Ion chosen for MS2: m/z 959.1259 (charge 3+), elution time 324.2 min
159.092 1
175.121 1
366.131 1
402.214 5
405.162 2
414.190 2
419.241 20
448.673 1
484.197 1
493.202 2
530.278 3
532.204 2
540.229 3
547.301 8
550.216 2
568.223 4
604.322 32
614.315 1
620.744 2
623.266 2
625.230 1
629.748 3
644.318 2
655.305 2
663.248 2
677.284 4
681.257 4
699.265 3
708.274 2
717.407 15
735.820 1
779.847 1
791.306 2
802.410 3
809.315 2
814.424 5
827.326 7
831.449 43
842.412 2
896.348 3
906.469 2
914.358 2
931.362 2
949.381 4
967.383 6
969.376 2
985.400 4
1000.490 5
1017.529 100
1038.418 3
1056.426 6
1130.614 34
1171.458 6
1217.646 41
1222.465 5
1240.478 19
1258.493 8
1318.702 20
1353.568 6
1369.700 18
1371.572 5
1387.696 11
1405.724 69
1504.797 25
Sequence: TTSDYMQSAADSLVSTSLWNIGQPFR
Reliability: 0.99
Modifications: none; Formula: C125H191N33O43S; Monoisotopic mass: 2874.3494 Da; Precursor error: +2.2 ppm; Explained intensity: 86%; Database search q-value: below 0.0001; Measured neutral mass: 2874.356 Da
Ions assigned: 159.092: Imm-W, 175.121: y1, 366.131: internal SDY, 402.214: y3-NH3, 405.162: b4, 419.241: y3, 530.278: y4-NH3, 540.229: a5, 547.301: y4, 550.216: b5-H2O, 568.223: b5, 604.322: y5, 681.257: b6-H2O, 699.265: b6, 717.407: y6, 809.315: b7-H2O, 814.424: y7-NH3, 827.326: b7, 831.449: y7, 896.348: b8-H2O, 914.358: b8, 967.383: b9-H2O, 985.400: b9, 1017.529: y8, 1038.418: b10-H2O, 1056.426: b10, 1130.614: y9, 1171.458: b11, 1217.646: y10, 1240.478: b12-H2O, 1258.493: b12, 1318.702: y11, 1353.568: b13-H2O, 1371.572: b13, 1405.724: y12, 1504.797: y13

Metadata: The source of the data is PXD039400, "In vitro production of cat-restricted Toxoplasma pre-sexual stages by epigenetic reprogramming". Species listed for the study: Homo sapiens and Toxoplasma gondii RH. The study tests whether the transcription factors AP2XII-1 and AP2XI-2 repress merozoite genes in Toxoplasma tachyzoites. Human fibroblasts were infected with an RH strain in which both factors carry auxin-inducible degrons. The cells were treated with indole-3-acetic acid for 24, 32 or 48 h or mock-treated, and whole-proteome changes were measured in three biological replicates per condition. Recorded for this sample: strain: RH AP2XII-1 mAID / AP2XI-2 mAID; material: infected human foreskin fibroblast cells; genotype: AP2XII-1 and AP2XI-2 conditional double knockdown (auxin-inducible degron); treatment: indole-3-acetic acid (AP2 depletion); time: 48 h; medium: DMEM with 10% fetal bovine serum. The proteins were cleaved with trypsin. Instrument | Q Exactive HF.